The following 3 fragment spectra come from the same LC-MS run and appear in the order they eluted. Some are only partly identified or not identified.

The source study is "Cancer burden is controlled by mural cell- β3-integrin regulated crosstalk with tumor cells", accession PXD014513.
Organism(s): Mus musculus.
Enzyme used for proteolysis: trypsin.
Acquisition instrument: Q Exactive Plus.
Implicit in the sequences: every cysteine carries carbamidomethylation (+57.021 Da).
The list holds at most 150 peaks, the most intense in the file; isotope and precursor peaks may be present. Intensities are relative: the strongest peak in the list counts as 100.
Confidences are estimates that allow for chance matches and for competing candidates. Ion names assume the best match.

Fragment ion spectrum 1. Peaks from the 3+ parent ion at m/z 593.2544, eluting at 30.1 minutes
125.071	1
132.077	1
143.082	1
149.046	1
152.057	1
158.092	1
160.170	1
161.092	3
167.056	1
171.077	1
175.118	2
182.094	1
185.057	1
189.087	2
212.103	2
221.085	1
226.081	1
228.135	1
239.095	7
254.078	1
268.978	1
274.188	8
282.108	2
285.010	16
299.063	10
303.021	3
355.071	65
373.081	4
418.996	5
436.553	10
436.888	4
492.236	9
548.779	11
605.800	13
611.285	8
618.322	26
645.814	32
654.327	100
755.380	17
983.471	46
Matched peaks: 654.327 y11++; 983.471 y8+; 645.814 y11-NH3++; 618.322 y5+; 755.380 y6+; 605.800 y10++; 548.779 y9++; 492.236 y8++; 274.188 y2+; 161.092 a2+; 212.103 int(PN); 189.087 b2+; 175.118 y1+; 228.135 int(NL); 171.077 b2-H2O+; 158.092 y1-NH3+
Ranked matches:
1. TSS[+79.9663]DPNLNNHSQEVR, likely
2. TS[+79.9663]SDPNLNNHSQEVR, unlikely
The site of the modification is ambiguous.

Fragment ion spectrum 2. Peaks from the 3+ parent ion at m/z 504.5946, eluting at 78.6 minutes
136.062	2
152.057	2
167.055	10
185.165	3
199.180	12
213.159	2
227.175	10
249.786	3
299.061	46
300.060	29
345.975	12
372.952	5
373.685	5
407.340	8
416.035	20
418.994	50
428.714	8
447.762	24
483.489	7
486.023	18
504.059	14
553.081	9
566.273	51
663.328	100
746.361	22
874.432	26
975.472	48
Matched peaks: 663.328 y5+; 566.273 y4+; 975.472 y8-H3PO4+; 874.432 y7-H3PO4+; 746.361 y6-H3PO4+; 199.180 a2+; 227.175 b2+; 373.685 y6-H3PO4++; 185.165 int(IV-CO); 213.159 int(IV)
Ranked matches:
1. ILIVTQT[+79.9663]PPYMR, confident
PTMs: phosphorylation on T7 | Intensity explained: 51% | Bonds covered: 3 of 11 | Residues whose order the peaks leave open: I3-T7, P9-R12

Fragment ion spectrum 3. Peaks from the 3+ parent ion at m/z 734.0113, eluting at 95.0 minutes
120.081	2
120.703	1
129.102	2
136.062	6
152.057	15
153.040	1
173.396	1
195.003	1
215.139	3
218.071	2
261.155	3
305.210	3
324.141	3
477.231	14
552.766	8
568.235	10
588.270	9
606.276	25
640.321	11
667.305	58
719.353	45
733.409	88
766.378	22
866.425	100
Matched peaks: 866.425 y7+; 667.305 b8-H3PO4+; 719.353 y6+; 606.276 y5+; 766.378 b9-H3PO4+; 477.231 y4+; 568.235 b7-H3PO4+; 588.270 y5-H2O+; 552.766 y9-H2O++; 261.155 y2+; 215.139 int(TL); 129.102 y1-H2O+; 120.081 F immonium
Ranked matches:
1. AGS[+79.9663]PGSEVVTLQQFLEESNK, likely
2. AGSPGS[+79.9663]EVVTLQQFLEESNK, unlikely
The site of the modification is ambiguous.